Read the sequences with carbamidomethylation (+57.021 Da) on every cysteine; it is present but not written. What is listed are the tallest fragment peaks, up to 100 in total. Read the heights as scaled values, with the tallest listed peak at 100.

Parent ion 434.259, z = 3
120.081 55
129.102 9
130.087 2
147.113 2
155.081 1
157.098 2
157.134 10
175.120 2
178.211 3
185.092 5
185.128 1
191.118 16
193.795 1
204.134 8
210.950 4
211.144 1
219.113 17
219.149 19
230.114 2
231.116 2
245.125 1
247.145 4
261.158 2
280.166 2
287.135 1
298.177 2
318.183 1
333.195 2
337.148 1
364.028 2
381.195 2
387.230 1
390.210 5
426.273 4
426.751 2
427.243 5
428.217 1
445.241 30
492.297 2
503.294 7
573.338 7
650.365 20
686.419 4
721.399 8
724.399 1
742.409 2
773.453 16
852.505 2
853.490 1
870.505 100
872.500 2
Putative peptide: VFALPSLKPSNK 0.99
Share of listed intensity explained: 81%; Bond coverage: 9 of 11; Protein's organism: Trichoplusia ni; Neutral mass: 1299.755 Da
Peak annotations: 147.113 y1 | 261.158 y2 | 445.241 y4 | 573.338 y5 | 686.419 y6 | 773.453 y7 | 387.230 y7(2+) | 870.505 y8 | 492.297 y9(2+) | 247.145 b2 | 318.183 b3 | 129.102 y1-H2O | 130.087 y1-NH3 | 428.217 y4-NH3 | 852.505 y8-H2O | 853.490 y8-NH3 | 426.751 y8-H2O(2+) | 427.243 y8-NH3(2+) | 219.149 a2 | 157.098 internal PS-CO | 157.134 internal AL-CO | 185.092 internal PS | 185.128 internal AL | 191.118 internal FA-CO | 211.144 internal LP | 219.113 internal FA | 280.166 internal LPS-H2O | 298.177 internal LPS | 426.273 internal PSLK | 120.081 imm(F)

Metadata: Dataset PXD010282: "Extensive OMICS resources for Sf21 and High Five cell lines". The study covers Spodoptera frugiperda and Trichoplusia ni. The sample: strain: High Five; material: cells; extract: tryptic peptides, high pH reversed-phase prefractionated; method: MaxQuant Andromeda peak list, HCD FTMS. Protease used: trypsin. Multiply charged fragments may be listed at their singly charged m/z, since the data were charge-deconvoluted.